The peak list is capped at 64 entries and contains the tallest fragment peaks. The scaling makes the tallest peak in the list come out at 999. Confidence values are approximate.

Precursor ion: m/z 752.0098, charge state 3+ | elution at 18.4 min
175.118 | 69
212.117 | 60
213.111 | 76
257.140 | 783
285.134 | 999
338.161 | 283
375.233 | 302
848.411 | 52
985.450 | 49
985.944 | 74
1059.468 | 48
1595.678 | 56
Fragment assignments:
175.12,y1
375.23,y3
848.41,y8
985.45,y19^2
285.13,b2
338.16,b3-H2O
257.14,a2
985.94,y19^2 isotope
What it could be:
- HFAGYSETQGGRDASEADISR 0.60
Observed mass: 2253.008 Da

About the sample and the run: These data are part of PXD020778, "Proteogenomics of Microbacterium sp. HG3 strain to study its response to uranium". The sample originates from Microbacterium sp. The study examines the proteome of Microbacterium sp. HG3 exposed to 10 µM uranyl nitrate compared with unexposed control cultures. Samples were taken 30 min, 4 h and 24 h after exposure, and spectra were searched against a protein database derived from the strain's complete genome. Recorded for this sample: strain: HG3. Protein cleavage by trypsin. Tandem mass spectra were obtained on Q Exactive HF.